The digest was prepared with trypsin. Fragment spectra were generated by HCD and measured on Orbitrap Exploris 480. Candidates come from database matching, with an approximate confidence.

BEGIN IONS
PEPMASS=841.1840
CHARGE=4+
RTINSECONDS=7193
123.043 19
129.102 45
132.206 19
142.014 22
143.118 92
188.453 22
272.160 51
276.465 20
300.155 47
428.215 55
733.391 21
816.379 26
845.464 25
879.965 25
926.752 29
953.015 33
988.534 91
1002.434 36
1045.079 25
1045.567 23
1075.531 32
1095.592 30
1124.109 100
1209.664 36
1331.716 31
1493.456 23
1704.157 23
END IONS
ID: [Carbamidomethyl]-LEQVSSDEGIGTLAENLLEALREHPDVNKK [35%]
Ions assigned: [(129.10, "y(1)-H2O"), (143.12, "a(1)"), (272.16, "a(2)"), (300.16, "b(2)"), (428.22, "b(3)"), (816.38, "b(7)"), (953.02, "y(16)^2"), (988.53, "y(17)^2"), (1002.43, "b(9)"), (1045.08, "y(18)^2"), (1095.59, "y(19)^2"), (1124.11, "y(20)^2")]